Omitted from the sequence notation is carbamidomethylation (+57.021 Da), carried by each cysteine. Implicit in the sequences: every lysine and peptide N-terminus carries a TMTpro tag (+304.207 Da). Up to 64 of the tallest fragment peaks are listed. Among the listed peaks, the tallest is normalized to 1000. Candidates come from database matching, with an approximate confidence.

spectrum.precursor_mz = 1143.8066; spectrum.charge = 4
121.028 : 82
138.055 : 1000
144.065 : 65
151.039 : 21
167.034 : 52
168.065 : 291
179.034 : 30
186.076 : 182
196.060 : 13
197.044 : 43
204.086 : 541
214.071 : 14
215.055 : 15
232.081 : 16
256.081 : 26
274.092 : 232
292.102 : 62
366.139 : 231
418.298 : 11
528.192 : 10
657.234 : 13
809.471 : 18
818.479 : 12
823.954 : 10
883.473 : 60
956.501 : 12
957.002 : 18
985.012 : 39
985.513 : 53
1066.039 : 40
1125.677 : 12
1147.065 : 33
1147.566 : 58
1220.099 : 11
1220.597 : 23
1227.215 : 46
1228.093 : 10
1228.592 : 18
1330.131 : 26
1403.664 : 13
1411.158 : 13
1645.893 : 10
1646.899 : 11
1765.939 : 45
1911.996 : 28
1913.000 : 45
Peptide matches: not identified
Measured neutral mass: 4571.197 Da

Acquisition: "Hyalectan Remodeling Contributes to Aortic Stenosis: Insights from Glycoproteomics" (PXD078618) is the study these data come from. The sample comes from Homo sapiens. Sample conditions: material: aortic valve leaflet; extract: guanidine HCl extract, glycopeptide enriched (HILIC-Z); multiplexed groups: control valve, noncalcified and calcified regions of diseased valve, pooled reference. enzyme=trypsin. The spectra come from Orbitrap Ascend, and fragmentation was by HCD.